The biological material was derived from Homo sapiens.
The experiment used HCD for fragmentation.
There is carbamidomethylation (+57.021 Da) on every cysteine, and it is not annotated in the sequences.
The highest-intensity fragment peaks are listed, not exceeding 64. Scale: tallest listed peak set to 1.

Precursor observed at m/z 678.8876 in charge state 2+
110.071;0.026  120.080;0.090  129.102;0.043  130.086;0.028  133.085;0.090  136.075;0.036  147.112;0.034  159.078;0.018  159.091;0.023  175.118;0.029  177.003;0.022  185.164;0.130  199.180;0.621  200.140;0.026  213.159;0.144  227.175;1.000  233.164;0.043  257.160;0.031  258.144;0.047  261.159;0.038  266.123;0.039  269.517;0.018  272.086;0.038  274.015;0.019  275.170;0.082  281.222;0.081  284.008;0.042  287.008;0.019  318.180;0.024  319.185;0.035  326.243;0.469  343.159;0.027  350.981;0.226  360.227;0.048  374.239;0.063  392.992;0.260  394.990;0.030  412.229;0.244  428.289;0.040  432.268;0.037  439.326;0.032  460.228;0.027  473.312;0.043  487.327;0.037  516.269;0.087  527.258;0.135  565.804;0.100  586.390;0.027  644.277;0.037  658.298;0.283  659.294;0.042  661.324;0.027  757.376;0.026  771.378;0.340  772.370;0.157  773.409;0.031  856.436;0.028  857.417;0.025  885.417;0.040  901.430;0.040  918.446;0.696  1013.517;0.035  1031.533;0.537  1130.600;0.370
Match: LLVLFLMDHQK
Match confidence: 0.99
Mods: none; Molecular formula: C64H105N15O15S; Theoretical neutral mass: 1355.7635 Da; Order not shown by the fragments: none
Fragment matches:
110.071;0.026(immonium H)  120.080;0.090(immonium F)  129.102;0.043(y1-H2O)  130.086;0.028(y1-NH3)  133.085;0.090(none)  136.075;0.036(none)  147.112;0.034(y1)  159.078;0.018(none)  159.091;0.023(none)  175.118;0.029(none)  177.003;0.022(none)  185.164;0.130(internal-LV-CO)  199.180;0.621(a2)  200.140;0.026(none)  213.159;0.144(internal-LV)  227.175;1.000(b2)  233.164;0.043(internal-LF-CO)  257.160;0.031(y2-H2O)  258.144;0.047(y2-NH3)  261.159;0.038(internal-LF)  266.123;0.039(internal-HQ)  269.517;0.018(none)  272.086;0.038(none)  274.015;0.019(none)  275.170;0.082(y2)  281.222;0.081(none)  284.008;0.042(none)  287.008;0.019(none)  318.180;0.024(none)  319.185;0.035(none)  326.243;0.469(b3)  343.159;0.027(none)  350.981;0.226(none)  360.227;0.048(internal-VLF)  374.239;0.063(none)  392.992;0.260(none)  394.990;0.030(none)  412.229;0.244(y3)  428.289;0.040(none)  432.268;0.037(none)  439.326;0.032(b4)  460.228;0.027(none)  473.312;0.043(internal-LVLF)  487.327;0.037(none)  516.269;0.087(y8(2+))  527.258;0.135(y4)  565.804;0.100(y9(2+))  586.390;0.027(b5)  644.277;0.037(none)  658.298;0.283(y5)  659.294;0.042(none)  661.324;0.027(none)  757.376;0.026(none)  771.378;0.340(y6)  772.370;0.157(none)  773.409;0.031(none)  856.436;0.028(none)  857.417;0.025(none)  885.417;0.040(none)  901.430;0.040(y7-NH3)  918.446;0.696(y7)  1013.517;0.035(y8-H2O)  1031.533;0.537(y8)  1130.600;0.370(y9)